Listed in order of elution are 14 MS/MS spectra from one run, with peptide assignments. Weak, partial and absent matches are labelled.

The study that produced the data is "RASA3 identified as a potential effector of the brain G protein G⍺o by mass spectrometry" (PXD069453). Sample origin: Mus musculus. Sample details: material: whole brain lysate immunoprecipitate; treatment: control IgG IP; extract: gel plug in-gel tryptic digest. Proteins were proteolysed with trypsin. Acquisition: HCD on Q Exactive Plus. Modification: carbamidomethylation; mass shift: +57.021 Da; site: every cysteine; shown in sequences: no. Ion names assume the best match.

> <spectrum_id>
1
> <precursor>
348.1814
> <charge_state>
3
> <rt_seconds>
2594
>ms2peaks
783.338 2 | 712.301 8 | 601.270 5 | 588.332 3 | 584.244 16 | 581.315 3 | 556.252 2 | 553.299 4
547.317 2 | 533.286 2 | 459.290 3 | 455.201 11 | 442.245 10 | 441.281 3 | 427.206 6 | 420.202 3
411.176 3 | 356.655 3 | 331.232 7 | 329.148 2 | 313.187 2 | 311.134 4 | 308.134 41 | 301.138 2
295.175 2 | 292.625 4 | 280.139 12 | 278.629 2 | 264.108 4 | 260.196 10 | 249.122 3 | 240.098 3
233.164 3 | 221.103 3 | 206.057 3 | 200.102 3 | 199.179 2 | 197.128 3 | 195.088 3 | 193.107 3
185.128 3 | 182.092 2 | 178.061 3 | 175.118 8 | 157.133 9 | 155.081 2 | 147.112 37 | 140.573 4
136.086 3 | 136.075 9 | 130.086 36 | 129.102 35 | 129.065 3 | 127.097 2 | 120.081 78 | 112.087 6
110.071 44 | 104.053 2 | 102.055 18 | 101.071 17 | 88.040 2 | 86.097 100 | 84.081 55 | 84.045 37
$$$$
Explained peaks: imm E-H2O 84.05; imm K-NH3 84.08; imm L/I 86.10; imm Q 101.07; imm E 102.06; imm H 110.07; imm F 120.08; y1-H2O 129.10; y1-NH3 130.09; y1 147.11; internal-AI-CO 157.13; internal-AI 185.13; internal-GH 195.09; internal-QA 200.10; y2 260.20; a3 280.14; b5(2+) 292.63; b3 308.13; internal-QAI 313.19; y3 331.23; b6(2+) 356.66; a4 427.21; y4-H2O 441.28; b4 455.20; y4 459.29; a5 556.25; b5 584.24; y5 588.33; b6 712.30; b7 783.34
Leading candidate: (+26.02)-SGHFEQAIK 0.85
Modified residues: an acetaldehyde adduct on the N-terminus; Theoretical neutral mass: 1041.5243 Da; Protein's organism: Mus musculus

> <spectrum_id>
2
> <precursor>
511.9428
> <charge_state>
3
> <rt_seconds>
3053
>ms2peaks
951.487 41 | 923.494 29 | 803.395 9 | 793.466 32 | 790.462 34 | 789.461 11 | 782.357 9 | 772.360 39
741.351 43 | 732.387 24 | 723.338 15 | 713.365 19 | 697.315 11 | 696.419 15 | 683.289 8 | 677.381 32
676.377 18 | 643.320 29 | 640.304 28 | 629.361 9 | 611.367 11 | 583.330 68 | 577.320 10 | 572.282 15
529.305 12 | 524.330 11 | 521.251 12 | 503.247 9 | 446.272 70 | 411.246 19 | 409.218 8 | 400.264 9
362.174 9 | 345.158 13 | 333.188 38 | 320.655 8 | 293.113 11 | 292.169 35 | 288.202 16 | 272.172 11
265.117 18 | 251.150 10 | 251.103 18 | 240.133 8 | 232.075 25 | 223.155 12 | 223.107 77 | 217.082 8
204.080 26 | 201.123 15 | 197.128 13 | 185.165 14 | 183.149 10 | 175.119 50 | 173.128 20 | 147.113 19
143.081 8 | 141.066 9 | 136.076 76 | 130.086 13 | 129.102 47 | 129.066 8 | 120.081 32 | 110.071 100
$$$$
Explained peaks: nothing assigned
Leading candidate: unidentified

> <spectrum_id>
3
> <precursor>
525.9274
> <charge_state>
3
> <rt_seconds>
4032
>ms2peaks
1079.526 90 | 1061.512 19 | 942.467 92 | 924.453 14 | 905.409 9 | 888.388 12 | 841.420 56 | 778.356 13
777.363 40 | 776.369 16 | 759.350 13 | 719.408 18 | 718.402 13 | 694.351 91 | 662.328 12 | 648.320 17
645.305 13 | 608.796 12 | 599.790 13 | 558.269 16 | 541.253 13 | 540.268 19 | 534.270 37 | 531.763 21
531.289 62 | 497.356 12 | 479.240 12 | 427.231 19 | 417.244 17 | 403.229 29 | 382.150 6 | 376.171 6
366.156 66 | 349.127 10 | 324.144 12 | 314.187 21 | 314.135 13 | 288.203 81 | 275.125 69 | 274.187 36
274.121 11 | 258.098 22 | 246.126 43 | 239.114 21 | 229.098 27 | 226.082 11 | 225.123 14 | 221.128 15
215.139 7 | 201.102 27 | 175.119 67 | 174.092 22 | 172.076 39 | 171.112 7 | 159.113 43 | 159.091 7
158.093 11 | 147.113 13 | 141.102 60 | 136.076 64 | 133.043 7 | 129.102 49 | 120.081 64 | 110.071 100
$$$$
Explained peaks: y1-NH3 158.09; b1 171.11; y1 175.12; y2 274.19; y3 403.23; b3 427.23; y4 534.27; b4 558.27; y5-NH3 645.31; y5 662.33; y6-NH3 759.35; y6 776.37; y7-NH3 888.39; y7 905.41
Leading candidate: (+42.01)-KQQMLENQMEVR 0.85
Modified residues: acetylation on the N-terminus; Chemical formula: C64H110N20O22S2; Theoretical neutral mass: 1574.7545 Da; Protein's organism: Mus musculus

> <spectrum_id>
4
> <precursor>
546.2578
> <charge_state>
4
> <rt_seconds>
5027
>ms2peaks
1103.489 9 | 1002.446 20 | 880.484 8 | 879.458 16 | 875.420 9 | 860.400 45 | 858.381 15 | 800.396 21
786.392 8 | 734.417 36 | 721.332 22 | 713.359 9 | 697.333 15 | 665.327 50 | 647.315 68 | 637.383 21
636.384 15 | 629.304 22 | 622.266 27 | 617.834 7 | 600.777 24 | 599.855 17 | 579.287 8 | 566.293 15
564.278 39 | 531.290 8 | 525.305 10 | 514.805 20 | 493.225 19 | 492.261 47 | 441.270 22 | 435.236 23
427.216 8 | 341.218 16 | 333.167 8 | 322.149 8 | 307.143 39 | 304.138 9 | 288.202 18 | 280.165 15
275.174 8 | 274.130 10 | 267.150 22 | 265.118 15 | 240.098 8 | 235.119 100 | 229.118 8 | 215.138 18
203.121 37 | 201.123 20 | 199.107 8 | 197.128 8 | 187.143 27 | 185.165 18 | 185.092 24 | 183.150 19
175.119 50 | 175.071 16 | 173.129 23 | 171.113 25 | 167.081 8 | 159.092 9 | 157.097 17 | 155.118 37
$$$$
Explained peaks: imm W 159.09; b2 235.12; b3-H2O 304.14; y2 307.14; b3 322.15; b6(2+) 333.17; internal-PSIE 427.22; b4 435.24; y3 493.23; b5 564.28; internal-PTGSHV 579.29; y10(2+) 600.78; y4 622.27; b6-H2O 647.32; b6 665.33; y5 721.33; y6 858.38; b8-H2O 875.42; y8 1002.45; y9 1103.49
Leading candidate: HPSIETLDSPTGSHVEWCK isolated at M+2 0.99
Modified residues: only the fixed ones; Chemical formula: C94H142N26O32S; Theoretical neutral mass: 2179.0004 Da; Protein's organism: Mus musculus

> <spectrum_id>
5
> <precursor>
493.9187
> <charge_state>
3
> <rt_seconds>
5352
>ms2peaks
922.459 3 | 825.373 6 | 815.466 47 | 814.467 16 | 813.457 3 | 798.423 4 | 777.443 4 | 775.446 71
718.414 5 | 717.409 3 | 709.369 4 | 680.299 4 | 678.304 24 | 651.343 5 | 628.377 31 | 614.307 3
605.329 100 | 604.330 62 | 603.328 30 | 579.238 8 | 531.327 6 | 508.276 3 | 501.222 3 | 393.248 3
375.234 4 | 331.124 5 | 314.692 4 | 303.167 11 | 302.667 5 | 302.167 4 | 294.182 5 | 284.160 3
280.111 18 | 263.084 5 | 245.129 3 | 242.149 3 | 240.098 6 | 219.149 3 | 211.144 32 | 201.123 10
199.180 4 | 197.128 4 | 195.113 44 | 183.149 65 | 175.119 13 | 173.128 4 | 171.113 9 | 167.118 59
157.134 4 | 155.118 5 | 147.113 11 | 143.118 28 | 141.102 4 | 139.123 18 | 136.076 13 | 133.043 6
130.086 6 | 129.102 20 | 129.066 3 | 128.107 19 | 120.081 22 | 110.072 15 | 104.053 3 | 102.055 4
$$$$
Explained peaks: nothing assigned
Leading candidate: none found

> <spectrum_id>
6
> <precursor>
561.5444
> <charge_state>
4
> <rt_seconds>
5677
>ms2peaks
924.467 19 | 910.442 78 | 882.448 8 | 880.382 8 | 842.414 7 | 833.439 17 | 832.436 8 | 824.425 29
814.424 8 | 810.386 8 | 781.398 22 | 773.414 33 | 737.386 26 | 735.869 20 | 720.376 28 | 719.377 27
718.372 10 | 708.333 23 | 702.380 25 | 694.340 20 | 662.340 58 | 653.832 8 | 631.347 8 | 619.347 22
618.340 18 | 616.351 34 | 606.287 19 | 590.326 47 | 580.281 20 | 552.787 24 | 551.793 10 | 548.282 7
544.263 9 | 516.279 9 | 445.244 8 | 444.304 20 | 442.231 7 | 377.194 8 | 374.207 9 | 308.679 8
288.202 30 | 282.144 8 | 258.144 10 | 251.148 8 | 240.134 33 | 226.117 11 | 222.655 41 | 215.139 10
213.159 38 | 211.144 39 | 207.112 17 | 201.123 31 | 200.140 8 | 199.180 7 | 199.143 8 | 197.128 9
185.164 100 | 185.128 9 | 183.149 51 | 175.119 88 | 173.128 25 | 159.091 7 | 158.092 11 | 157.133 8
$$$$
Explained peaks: y1-NH3 158.09; y1 175.12; y3(2+) 222.66; b2-H2O 240.13; b2 258.14; y5(2+) 308.68; internal-PLY 374.21; y3 444.30; internal-PLYA 445.24; internal-PLYAA 516.28; y5 616.35; b5 631.35; y12-NH3(2+) 653.83; y12(2+) 662.34; b6 702.38; y13(2+) 735.87; b7 773.41
Leading candidate: KEPLYAAFPGSHLTN(+0.98)GDLRR 0.85
Modified residues: deamidation on N15; Chemical formula: C100H155N29O30; Theoretical neutral mass: 2242.1495 Da; Protein's organism: Mus musculus

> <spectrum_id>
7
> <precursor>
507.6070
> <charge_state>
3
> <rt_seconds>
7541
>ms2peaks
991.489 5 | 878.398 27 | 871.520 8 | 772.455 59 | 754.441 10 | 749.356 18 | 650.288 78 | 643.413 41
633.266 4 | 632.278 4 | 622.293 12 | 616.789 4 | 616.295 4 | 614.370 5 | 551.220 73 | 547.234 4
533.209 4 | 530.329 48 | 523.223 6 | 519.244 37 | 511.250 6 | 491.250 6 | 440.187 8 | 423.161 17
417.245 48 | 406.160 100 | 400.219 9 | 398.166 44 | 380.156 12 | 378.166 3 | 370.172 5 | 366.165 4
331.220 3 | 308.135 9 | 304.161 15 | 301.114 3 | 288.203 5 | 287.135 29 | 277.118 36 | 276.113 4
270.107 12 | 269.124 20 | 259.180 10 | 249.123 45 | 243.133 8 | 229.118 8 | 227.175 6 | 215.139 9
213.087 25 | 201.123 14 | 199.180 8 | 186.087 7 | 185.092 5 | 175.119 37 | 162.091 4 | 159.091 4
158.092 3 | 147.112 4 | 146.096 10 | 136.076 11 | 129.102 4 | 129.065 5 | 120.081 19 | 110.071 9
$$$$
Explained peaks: imm H 110.07; y1-NH3 158.09; y1 175.12; internal-LL-CO 199.18; internal-VE-CO 201.12; internal-EL-CO 215.14; internal-LL 227.18; internal-VE 229.12; internal-EL 243.13; b5(2+) 276.11; y2-NH3 287.14; y2 304.16; b3 308.14; y3-NH3 400.22; y3 417.25; b4 423.16; a5 523.22; y4 530.33; b5-H2O 533.21; b5 551.22; a6 622.29; b6-H2O 632.28; b6-NH3 633.27; y5 643.41; b6 650.29; b7 749.36; y6-H2O 754.44; y6 772.46; y7 871.52; b8 878.40; b9 991.49
Leading candidate: (+26.02)-SGHDQVVELLLER 0.80

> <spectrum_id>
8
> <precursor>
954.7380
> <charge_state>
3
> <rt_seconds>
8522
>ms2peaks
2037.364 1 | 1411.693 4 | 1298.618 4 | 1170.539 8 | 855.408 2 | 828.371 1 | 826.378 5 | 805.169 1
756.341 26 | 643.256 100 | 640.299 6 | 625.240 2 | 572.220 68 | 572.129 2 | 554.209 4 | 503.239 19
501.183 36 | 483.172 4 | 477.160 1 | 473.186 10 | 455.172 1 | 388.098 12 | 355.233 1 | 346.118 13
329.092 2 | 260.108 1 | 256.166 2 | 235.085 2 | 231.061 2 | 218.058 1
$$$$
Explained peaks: b2 218.06; b3-NH3 329.09; b3 346.12; b4 477.16; y4 503.24; y5 640.30; y6 826.38; y10 1170.54; y11 1298.62; y12 1411.69
Leading candidate: CGQMFSEGEEMYLQGSSIWHPACR isolated at M+2 0.90
Modified residues: only the fixed ones; Chemical formula: C121H178N34O39S4; Theoretical neutral mass: 2859.1873 Da; Protein's organism: Mus musculus

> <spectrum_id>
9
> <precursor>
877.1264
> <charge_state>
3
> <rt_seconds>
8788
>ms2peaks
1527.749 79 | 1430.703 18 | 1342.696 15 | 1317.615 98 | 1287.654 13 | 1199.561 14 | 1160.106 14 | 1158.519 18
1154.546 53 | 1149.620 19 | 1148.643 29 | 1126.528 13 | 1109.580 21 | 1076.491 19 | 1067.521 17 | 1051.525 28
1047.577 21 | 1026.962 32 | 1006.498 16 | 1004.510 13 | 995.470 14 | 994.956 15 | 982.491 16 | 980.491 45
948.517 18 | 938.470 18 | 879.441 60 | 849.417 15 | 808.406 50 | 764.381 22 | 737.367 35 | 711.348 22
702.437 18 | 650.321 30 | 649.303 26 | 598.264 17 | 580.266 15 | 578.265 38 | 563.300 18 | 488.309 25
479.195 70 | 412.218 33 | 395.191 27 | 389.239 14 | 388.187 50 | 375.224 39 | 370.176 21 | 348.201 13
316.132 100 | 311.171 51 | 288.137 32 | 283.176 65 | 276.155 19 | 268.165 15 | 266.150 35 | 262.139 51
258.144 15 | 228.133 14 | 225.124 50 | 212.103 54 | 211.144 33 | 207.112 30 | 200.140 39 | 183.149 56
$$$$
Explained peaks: b2 212.10; internal-GVT 258.14; y2 262.14; a3 283.18; b3 311.17; internal-PLH 348.20; y3 375.22; b4-NH3 395.19; b4 412.22; y4 488.31; y6 702.44; b16(2+) 849.42; y16(2+) 879.44; y18(2+) 1004.51; y9 1047.58; y20(2+) 1109.58; y21(2+) 1160.11; y12 1342.70
Leading candidate: (+26.02)-QGVTPLHLASQEGHTDMVTLLLDK 0.85
Modified residues: an acetaldehyde adduct on the N-terminus; Theoretical neutral mass: 2628.3581 Da; Protein's organism: Mus musculus

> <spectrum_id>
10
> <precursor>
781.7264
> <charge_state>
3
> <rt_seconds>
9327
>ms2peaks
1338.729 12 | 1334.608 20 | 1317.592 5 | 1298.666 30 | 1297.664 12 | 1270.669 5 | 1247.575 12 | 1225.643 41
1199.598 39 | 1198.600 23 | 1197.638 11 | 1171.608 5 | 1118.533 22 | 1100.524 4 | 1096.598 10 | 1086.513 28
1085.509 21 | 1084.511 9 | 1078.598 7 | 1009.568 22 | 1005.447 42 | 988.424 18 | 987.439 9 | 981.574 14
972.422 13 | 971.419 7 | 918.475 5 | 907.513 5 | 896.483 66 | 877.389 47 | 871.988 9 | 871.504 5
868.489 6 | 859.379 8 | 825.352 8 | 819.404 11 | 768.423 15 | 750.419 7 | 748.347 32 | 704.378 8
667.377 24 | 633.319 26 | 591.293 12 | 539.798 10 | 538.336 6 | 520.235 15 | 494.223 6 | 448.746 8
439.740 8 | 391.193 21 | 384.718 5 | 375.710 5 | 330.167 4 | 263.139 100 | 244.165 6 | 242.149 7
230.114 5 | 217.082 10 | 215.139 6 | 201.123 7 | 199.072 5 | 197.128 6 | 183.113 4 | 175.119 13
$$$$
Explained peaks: y1 175.12; internal-IS-H2O 183.11; internal-SE-H2O 199.07; internal-IS 201.12; internal-SE 217.08; internal-TQ 230.11; internal-QI 242.15; internal-ISE 330.17; b6-H2O(2+) 375.71; b6(2+) 384.72; y3 391.19; b7-H2O(2+) 439.74; b7(2+) 448.75; y8-H2O(2+) 494.22; y4 520.24; b4 538.34; b9-H2O(2+) 539.80; y5 633.32; b5 667.38; y6 748.35; b6-H2O 750.42; b6 768.42; y7-H2O 859.38; a7 868.49; y7 877.39; b7 896.48; a8 981.57; y8-H2O 987.44; y8-NH3 988.42; y8 1005.45; b8 1009.57; b9-H2O 1078.60; b9 1096.60; y9-H2O 1100.52; y9 1118.53; b10 1225.64; y10 1247.58; y11-NH3 1317.59; y11 1334.61; b11 1338.73
Leading candidate: (+26.02)-IRELETQISELQEDLESER 0.75

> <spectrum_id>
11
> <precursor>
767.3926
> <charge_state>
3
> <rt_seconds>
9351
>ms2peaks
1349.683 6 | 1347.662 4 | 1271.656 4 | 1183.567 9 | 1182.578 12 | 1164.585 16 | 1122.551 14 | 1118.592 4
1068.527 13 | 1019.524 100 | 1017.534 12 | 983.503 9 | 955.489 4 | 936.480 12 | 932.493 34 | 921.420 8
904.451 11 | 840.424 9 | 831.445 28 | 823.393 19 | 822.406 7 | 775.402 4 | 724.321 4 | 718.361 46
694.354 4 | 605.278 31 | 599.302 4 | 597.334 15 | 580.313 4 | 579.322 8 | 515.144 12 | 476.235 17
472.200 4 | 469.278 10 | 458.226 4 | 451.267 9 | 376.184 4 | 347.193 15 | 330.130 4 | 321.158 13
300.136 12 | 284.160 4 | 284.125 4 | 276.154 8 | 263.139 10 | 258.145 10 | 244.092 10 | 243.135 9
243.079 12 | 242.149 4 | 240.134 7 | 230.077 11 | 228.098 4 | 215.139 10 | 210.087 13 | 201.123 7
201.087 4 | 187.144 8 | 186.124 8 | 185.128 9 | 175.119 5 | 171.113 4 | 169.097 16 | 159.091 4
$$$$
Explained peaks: internal-TL-CO 187.14; internal-EA 201.09; b2-H2O 210.09; internal-TL 215.14; b2 228.10; internal-DN 230.08; internal-LQ 242.15; internal-EL 243.14; internal-NE 244.09; y2-H2O 258.15; y2 276.15; internal-EEA 330.13; y3 347.19; b4-H2O 451.27; y4-H2O 458.23; b4 469.28; internal-NELD 472.20; y4 476.24; b5-H2O 579.32; b5-NH3 580.31; b5 597.33; y5 605.28; b6-NH3 694.35; y6 718.36; b7-H2O 822.41; b7-NH3 823.39; y7 831.45; b7 840.42; b16-NH3(2+) 904.45; y8 932.49; b8-NH3 936.48; y9 1019.52; b9 1068.53; y10 1118.59; b10 1182.58; y12 1347.66
Leading candidate: (+42.01)-ANKLQNELDNVSTLLEEAEK 0.85
Modified residues: acetylation on the N-terminus; Chemical formula: C97H162N26O38; Theoretical neutral mass: 2299.1543 Da; Protein's organism: Mus musculus

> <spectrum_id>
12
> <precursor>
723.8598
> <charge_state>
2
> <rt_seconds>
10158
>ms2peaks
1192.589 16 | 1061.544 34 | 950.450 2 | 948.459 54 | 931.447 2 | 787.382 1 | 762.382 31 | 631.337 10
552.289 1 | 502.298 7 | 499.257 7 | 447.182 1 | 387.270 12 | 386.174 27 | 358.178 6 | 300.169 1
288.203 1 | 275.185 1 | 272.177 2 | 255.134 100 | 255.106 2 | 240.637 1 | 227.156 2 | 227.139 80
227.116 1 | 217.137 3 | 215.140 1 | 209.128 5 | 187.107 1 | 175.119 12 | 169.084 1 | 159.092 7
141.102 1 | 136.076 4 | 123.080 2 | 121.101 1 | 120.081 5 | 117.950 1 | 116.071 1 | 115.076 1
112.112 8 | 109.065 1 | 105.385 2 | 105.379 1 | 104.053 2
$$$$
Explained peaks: imm M 104.05; imm W 159.09; y1 175.12; a2 227.14; b2 255.13; internal-LW-CO 272.18; y2 288.20; internal-LW 300.17; a3 358.18; b3 386.17; y3 387.27; b4 499.26; y4 502.30; y5 631.34; y6 762.38; y7 948.46; y8 1061.54; y9 1192.59
Leading candidate: (+26.02)-DLMLWMEDVIR 0.85
Modified residues: an acetaldehyde adduct on the N-terminus; Theoretical neutral mass: 1445.7047 Da; Protein's organism: Mus musculus

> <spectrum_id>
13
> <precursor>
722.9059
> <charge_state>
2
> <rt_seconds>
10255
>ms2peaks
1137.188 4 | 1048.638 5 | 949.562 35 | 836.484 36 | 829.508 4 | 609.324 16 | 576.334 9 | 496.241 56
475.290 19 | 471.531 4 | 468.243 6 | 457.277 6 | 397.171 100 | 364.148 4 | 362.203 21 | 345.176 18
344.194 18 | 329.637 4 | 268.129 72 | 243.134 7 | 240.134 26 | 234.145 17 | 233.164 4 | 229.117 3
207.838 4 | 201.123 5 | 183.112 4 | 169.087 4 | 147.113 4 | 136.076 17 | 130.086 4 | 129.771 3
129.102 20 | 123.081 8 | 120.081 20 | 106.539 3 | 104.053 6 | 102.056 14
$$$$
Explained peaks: imm E 102.06; imm F 120.08; y1-H2O 129.10; y1-NH3 130.09; y1 147.11; internal-EV-CO 201.12; internal-EV 229.12; y2 234.15; a3 240.13; internal-LE 243.13; b3 268.13; y3-H2O 344.19; y3-NH3 345.18; y3 362.20; b4 397.17; y4-H2O 457.28; a5 468.24; y4 475.29; b5 496.24; y5 576.33; b6 609.32; y7 836.48; y8 949.56; y9 1048.64
Leading candidate: GN(-17.03)LEVLLFTIQSK 0.70

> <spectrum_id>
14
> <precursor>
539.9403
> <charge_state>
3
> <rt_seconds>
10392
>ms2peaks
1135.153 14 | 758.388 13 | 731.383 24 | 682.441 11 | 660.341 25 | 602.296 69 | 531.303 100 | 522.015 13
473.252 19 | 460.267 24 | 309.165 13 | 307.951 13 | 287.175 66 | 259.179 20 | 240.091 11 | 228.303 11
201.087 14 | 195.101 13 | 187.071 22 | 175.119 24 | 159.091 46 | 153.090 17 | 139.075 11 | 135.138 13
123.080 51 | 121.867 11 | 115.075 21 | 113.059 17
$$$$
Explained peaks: imm W 159.09; y1 175.12; internal-GE 187.07; internal-EA 201.09; a2 259.18; b2 287.18; y3 460.27; b3 473.25; y4 531.30; b4 602.30; y5 660.34; y6 731.38; b6 758.39
Leading candidate: (+26.02)-FLWEVGEAEAWVR 0.90
Modified residues: an acetaldehyde adduct on the N-terminus; Theoretical neutral mass: 1616.7987 Da; Protein's organism: Mus musculus